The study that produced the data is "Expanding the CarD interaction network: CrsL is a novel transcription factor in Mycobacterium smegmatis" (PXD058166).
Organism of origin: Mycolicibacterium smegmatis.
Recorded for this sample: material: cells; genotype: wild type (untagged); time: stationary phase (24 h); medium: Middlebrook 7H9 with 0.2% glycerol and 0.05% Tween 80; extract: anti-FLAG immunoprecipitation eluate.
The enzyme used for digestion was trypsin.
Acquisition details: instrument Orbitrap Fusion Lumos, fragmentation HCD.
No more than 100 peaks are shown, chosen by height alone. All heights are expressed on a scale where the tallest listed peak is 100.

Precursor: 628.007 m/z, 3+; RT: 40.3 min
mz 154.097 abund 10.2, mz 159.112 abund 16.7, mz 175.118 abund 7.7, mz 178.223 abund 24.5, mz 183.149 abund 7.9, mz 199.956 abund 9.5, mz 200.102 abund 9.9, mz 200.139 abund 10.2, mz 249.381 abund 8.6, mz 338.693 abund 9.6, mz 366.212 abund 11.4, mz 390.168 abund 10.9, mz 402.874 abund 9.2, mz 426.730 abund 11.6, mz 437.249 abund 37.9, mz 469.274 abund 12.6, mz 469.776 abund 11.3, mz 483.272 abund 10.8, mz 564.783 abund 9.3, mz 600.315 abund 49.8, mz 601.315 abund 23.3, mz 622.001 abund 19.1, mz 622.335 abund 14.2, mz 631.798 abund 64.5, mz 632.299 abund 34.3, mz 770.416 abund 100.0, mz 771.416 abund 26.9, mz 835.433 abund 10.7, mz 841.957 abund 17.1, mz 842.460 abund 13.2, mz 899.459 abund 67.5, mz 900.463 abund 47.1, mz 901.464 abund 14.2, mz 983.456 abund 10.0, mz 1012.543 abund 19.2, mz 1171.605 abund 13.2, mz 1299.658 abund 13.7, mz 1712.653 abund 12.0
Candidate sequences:
#1 QAALAKESAIEGLYYVR	99%
Modifications: none
Theoretical neutral mass: 1880.9996 Da
Matched intensity: 65%
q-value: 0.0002
Protein: DUF1542 domain-containing protein (MSMEG_4681, A0R1A4)
Protein's organism: Mycolicibacterium smegmatis
Observed mass: 1880.999 Da
Peak annotations: 770.42 -> y6+, 899.46 -> y7+, 600.32 -> y4+, 900.46 -> y7+ M+1, 437.25 -> y3+, 771.42 -> y6+ M+1, 601.32 -> y4+ M+1, 1012.54 -> y8+, 622.00 -> precursor-H2O+++, 841.96 -> y15++, 622.34 -> precursor-H2O+++ M+1, 901.46 -> y7+ M+2, 1299.66 -> y11+, 842.46 -> y15++ M+1, 426.73 -> b9-H2O++, 366.21 -> b4-H2O+, 483.27 -> b10-H2O++, 200.14 -> internal-AK, 200.10 -> b2+, 175.12 -> y1+